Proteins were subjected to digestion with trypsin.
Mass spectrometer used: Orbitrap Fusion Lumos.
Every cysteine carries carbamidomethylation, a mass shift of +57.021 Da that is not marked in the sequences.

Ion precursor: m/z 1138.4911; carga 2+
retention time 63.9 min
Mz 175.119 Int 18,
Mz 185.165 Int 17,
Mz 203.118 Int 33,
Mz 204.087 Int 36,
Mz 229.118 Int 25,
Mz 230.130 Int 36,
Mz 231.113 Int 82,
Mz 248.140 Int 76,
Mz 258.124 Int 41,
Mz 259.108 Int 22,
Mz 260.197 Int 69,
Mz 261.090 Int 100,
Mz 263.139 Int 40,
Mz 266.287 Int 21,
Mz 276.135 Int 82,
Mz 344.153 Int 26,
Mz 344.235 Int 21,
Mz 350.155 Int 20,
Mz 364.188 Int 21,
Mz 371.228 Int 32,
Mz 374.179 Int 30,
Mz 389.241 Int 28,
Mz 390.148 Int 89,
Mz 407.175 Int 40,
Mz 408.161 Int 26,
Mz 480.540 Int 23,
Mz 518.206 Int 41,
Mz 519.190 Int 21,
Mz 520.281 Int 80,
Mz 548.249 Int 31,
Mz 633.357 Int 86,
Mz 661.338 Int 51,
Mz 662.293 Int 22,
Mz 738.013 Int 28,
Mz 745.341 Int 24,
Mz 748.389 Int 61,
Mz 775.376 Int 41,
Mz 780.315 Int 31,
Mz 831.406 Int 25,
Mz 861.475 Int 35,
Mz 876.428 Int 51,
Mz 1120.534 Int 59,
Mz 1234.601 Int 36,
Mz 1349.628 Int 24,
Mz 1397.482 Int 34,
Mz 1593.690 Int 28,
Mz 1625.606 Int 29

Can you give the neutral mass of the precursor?
First m/z − 1.00728, then × 2: 2274.968 Da.

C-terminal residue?
The residue is lysine (K).

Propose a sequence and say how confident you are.
QFMEFDEDNSGDIDIMELK
Estimated probability: 99%

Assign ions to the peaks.
y2 = 260.197, y3 = 389.241, y4 = 520.281, y6 = 748.389, y7 = 861.475, y11 = 1234.601, y12 = 1349.628, y14 = 1593.690, b2 = 276.135, b3 = 407.175, y3-18 = 371.228, b2-18 = 258.124, b2-17 = 259.108, b3-17 = 390.148, b4-18 = 518.206, b4-17 = 519.190, b14-18 = 1625.606, a2 = 248.140, int(DI) = 229.118, int(ME) = 261.090, int(FME) = 408.161

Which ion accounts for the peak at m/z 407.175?
m/z 407.175 is identified as b3, representing the first 3 residues (QFM), charge 1+.